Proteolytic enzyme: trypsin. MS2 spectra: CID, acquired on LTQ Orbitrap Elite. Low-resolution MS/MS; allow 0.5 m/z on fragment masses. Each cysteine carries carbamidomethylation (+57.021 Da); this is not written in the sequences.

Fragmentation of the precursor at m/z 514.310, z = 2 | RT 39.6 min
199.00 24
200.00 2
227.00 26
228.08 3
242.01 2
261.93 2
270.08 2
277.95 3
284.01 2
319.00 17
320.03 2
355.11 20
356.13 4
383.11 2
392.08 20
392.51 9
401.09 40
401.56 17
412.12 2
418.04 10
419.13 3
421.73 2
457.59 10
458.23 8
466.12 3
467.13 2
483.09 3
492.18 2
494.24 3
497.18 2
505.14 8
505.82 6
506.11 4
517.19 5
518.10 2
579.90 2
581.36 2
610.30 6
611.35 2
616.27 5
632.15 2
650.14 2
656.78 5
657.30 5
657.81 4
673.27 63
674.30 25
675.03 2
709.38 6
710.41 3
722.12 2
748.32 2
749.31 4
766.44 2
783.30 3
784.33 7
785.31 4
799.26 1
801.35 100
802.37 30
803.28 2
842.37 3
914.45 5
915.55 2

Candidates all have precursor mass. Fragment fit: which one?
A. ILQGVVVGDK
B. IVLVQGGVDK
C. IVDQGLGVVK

A. The b and y ions that match come to 16 for A, 6 for B and 2 for C.

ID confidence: 99%
What each peak is:
a2 199.00
b2 227.00
y3 319.00
b3 355.11
b3 iso1 356.13
y8-H2O++ 392.08
y8++ 401.56
b4 412.12
y4 418.04
y4 iso1 419.13
y9++ 457.59
b5-NH3 494.24
y5 517.19
y5 iso1 518.10
b6 610.30
b6 iso1 611.35
y6 616.27
y7 673.27
y7 iso1 674.30
b7 709.38
b7 iso1 710.41
b8-NH3 749.31
b8 766.44
y8-H2O 783.30
y8-NH3 784.33
y8-NH3 iso1 785.31
y8 801.35
y8 iso1 802.37
y9 914.45
y9 iso1 915.55